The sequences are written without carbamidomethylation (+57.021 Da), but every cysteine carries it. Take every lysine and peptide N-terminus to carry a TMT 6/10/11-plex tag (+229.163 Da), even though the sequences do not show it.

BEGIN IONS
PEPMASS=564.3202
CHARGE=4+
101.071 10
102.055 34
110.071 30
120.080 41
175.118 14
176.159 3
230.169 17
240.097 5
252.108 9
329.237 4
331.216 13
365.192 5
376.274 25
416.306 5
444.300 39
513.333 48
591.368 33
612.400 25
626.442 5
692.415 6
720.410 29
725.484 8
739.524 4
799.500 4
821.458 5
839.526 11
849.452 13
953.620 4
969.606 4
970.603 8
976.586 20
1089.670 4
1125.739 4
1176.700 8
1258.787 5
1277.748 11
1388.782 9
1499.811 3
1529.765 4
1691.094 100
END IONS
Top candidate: TIFEEQTSLHNIVHK, probability 0.99
Modified residues: only the fixed ones
Formula: C96[13C]8H166N24[15N]2O29
Precursor mass error: -0.3 ppm
Share of listed intensity explained: 73%
Cleavages seen: 14 of 14
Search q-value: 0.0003
Protein: Phosphodiesterase (NEMVEDRAFT_v1g110219, A7S9Q1)
Order not fixed by the main ion series: none
Peak labels:
ion	m/z
immonium Q	101.07
immonium E	102.06
immonium H	110.07
immonium F	120.08
tag ion	230.17
int(HN)	252.11
b1	331.22
int(LHN)	365.19
y1	376.27
a2	416.31
b2	444.30
y2	513.33
b3	591.37
y3	612.40
a4	692.42
b4	720.41
y4	725.48
a5	821.46
y5	839.53
b5	849.45
y6	976.59
y7	1089.67
y8	1176.70
y9	1277.75
y10-NH3	1388.78
b11	1529.77

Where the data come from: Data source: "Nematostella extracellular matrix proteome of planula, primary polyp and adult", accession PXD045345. The sample originates from Nematostella vectensis. Sample details: material: decellularized mesoglea (extracellular matrix). Proteins were proteolysed with trypsin. Spectra from Q Exactive.